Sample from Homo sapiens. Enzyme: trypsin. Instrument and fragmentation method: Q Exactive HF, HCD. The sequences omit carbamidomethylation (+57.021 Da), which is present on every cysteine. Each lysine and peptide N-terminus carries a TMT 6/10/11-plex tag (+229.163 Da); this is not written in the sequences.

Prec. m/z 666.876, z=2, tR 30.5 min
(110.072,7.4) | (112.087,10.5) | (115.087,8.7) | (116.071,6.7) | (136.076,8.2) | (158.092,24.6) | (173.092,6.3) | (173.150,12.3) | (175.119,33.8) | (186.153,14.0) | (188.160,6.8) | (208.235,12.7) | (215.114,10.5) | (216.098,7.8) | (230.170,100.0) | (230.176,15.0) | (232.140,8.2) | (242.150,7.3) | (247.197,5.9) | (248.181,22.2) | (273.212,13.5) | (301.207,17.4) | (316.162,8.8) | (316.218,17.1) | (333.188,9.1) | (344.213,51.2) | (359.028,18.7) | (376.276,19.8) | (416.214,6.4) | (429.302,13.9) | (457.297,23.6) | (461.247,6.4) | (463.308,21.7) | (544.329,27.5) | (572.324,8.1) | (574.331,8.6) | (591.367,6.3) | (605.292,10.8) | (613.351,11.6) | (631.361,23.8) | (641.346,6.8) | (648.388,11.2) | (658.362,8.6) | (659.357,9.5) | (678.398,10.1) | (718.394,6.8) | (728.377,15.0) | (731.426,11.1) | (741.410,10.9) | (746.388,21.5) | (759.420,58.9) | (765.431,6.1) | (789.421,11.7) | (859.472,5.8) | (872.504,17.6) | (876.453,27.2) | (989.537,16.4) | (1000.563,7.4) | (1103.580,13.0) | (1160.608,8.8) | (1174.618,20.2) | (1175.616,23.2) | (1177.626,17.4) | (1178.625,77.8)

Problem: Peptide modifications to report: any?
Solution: No, there is none to report.

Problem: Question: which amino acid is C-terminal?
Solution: Arginine, i.e. R.

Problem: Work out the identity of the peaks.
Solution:
175.119,y1 +R
232.140,y2 +G
333.188,y3 +T
461.247,y4 +Q
574.331,y5 +L
789.421,y7 +SQ
876.453,y8 +S
989.537,y9 +L
344.213,b1 +N
457.297,b2 +L
544.329,b3 +S
631.361,b4 +S
759.420,b5 +Q
872.504,b6 +L
1000.563,b7 +Q
158.092,y1-NH3
215.114,y2-NH3
316.162,y3-NH3
613.351,b4-H2O
741.410,b5-H2O
316.218,a1
429.302,a2
731.426,a5
658.362,prec-NH3++
216.098,int(SQ)
242.150,int(QL)
416.214,int(LSSQ)
112.087,imm(R-NH3)
230.170,tag ion

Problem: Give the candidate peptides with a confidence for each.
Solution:
  NLSSQLQTGR, probability 99%

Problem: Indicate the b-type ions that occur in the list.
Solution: b1, b2, b3, b4, b5, b6 and b7.

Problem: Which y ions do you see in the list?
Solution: y1, y2, y3, y4, y5, y7, y8 and y9.

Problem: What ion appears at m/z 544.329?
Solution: The ion b3 gives the peak at m/z 544.329; it corresponds to the first 3 residues (NLS), charge 1+.

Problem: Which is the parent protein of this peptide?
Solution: Midasin (MDN1, Q9NU22), residues 3269 to 3278.